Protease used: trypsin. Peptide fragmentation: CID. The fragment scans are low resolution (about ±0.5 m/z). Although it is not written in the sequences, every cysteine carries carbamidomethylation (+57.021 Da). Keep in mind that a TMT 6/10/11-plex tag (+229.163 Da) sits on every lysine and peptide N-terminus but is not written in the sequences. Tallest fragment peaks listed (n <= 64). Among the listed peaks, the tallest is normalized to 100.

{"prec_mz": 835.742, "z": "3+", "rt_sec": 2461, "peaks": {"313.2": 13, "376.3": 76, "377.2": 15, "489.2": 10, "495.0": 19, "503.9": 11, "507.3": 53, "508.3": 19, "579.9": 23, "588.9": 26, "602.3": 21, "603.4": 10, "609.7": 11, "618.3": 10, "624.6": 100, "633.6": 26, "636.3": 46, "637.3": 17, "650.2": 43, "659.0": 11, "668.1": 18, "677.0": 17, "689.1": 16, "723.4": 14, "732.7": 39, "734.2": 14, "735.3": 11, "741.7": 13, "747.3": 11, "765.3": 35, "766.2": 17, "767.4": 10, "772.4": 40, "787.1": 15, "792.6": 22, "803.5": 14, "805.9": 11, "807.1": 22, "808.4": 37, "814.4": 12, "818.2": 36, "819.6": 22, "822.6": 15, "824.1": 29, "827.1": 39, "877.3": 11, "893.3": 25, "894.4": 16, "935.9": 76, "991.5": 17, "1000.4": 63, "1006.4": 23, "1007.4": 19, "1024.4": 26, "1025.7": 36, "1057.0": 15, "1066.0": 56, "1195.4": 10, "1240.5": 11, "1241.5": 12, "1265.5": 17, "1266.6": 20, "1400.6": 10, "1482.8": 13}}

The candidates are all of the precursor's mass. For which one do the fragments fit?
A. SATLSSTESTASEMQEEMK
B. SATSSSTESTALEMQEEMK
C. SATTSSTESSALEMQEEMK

A, which is SATLSSTESTASEMQEEMK.

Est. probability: 99%
Labelled peaks: 376.3 is y1 | 935.9 is b16(2+) | 1000.4 is b17(2+) | 507.3 is y2 | 636.3 is y3 | 765.3 is y4 | 1024.4 is y6 | 588.9 is b10-H2O(2+) | 893.3 is y5 | 1006.4 is b8 | 807.1 is b14(2+) | 602.3 is b4 | 508.3 is y2 M+1 | 677.0 is b12(2+) | 1265.5 is b11 | 637.3 is y3 M+1 | 766.2 is y4 M+1 | 894.4 is y5 M+1 | 377.2 is y1 M+1 | 877.3 is b7 | 747.3 is y4-H2O | 1240.5 is y8 | 805.9 is y12-H2O(2+) | 603.4 is b4 M+1 | 489.2 is b3